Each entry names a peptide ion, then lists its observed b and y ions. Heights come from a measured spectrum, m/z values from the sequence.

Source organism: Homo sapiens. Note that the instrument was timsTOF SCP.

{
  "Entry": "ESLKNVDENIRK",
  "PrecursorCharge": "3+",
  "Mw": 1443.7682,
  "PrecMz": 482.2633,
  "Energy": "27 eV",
  "mass_to_charge": [265.67, 303.21, 330.20, 416.30, 458.22, 494.26, 530.34, 558.31, 572.30, 614.85, 649.84, 659.38, 774.41, 873.48, 987.52],
  "relInt": [7393, 2394, 6479, 6621, 10000, 6196, 4084, 7041, 4929, 6270, 4578, 1338, 2957, 2534, 2817],
  "assignment": ["y4++", "y2+", "y5++", "y3+", "b8++", "y8++", "y4+", "y9++", "b5+", "y10++", "b11++", "y5+", "y6+", "y7+", "y8+"]
}

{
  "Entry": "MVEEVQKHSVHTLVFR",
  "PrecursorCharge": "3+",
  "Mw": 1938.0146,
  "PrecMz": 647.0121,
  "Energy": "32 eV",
  "mass_to_charge": [231.12, 322.19, 386.73, 421.26, 489.20, 534.34, 534.76, 584.29, 612.35, 635.39, 652.82, 676.38, 716.33, 725.92, 854.96, 958.55, 1095.61, 1167.58],
  "relInt": [4414, 2571, 4023, 2402, 503, 3127, 4524, 2625, 3408, 3687, 4805, 2681, 726, 4470, 10000, 1676, 1229, 670],
  "assignment": ["b2+", "y2+", "y6++", "y3+", "b4+", "y4+", "b9++", "b10++", "y10++", "y5+", "b11++", "y11++", "b6+", "y12++", "y14++", "y8+", "y9+", "b10+"]
}

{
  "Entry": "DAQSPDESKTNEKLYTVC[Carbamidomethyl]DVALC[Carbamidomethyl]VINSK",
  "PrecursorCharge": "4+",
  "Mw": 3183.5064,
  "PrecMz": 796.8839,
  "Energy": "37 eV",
  "mass_to_charge": [234.14, 315.13, 348.19, 360.69, 402.16, 417.23, 452.75, 461.27, 499.21, 502.28, 560.34, 614.24, 639.81, 689.35, 720.37, 743.28, 833.45, 853.90, 904.49, 953.96, 1003.56, 1091.48, 1118.59, 1141.02, 1278.62, 1286.14],
  "relInt": [6831, 8291, 8374, 4390, 8701, 5933, 9268, 6748, 1788, 6343, 3252, 2357, 4797, 5610, 5039, 1464, 5283, 5449, 10000, 5366, 1870, 4146, 4229, 4634, 732, 5771],
  "assignment": ["y2+", "b3+", "y3+", "y6++", "b4+", "y7++", "y8++", "y4+", "b5+", "y9++", "y5+", "b6+", "y11++", "y12++", "y6+", "b7+", "y7+", "b15++", "y8+", "b17++", "y9+", "b19++", "y10+", "b20++", "y11+", "y22++"]
}

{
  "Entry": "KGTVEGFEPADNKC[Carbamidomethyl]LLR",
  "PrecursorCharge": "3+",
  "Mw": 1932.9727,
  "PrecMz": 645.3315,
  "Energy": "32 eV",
  "mass_to_charge": [287.17, 345.21, 401.29, 402.23, 424.71, 473.24, 515.28, 543.79, 561.32, 572.30, 689.41, 710.36, 719.37, 774.88, 803.46, 848.41, 918.48, 1086.57],
  "relInt": [4861, 5049, 4861, 8037, 7383, 10000, 2336, 6636, 3645, 4299, 6821, 4392, 3364, 7197, 6074, 4580, 1963, 1776],
  "assignment": ["b3+", "y5++", "y3+", "y6++", "b8++", "b9++", "b5+", "y9++", "y4+", "b6+", "y5+", "y12++", "b7+", "y13++", "y6+", "b8+", "y7+", "y9+"]
}